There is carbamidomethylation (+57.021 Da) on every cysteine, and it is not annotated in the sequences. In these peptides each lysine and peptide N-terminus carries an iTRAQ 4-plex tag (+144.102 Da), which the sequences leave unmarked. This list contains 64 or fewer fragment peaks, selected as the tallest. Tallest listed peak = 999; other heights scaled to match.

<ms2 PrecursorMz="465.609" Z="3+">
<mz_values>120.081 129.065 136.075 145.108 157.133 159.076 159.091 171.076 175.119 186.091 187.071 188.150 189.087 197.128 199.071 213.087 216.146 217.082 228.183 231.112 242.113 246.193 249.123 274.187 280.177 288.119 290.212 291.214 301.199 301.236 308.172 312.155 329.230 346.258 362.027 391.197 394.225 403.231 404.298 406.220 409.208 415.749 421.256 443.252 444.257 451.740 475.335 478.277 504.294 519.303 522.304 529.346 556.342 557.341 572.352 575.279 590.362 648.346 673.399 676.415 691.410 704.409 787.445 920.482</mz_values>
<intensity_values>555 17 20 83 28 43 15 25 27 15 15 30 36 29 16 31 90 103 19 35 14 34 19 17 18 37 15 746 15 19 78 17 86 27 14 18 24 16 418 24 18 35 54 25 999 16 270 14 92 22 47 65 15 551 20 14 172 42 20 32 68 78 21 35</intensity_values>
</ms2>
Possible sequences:
1. AIDLFTDAIK [99%]
Mods: only the fixed ones; Theoretical neutral mass: 1393.8061 Da; Bonds covered: 9 of 9; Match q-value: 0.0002; Source protein: Hsc70-interacting protein (St13, Q99L47); Protein's organism: Mus musculus; Residues the ladder does not order: none
Annotation:
291.21: y1+
404.30: y2+
475.34: y3+
590.36: y4+
691.41: y5+
216.15: b1+
329.23: b2+
444.26: b3+
557.34: b4+
704.41: b5+
920.48: b7+
274.19: y1-NH3+
572.35: y4-H2O+
673.40: y5-H2O+
787.45: b6-H2O+
188.15: a1+
301.24: a2+
529.35: a4+
676.42: a5+
159.08: int(DA-CO)
187.07: int(DA)
189.09: int(TD-CO)
199.07: int(TD-H2O)
217.08: int(TD)
231.11: int(FT-H2O)
249.12: int(FT)
288.12: int(TDA)
120.08: immonium F
145.11: tag ion

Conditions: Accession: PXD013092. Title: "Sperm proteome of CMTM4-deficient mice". The sample was obtained from Mus musculus. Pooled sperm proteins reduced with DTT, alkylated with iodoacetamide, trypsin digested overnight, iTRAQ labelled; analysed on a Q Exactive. Sample conditions: material: sperm; itraq mix: Cmtm4 knockout and wild type. The peptides come from proteins digested with trypsin. Measurements were performed with Q Exactive as the instrument.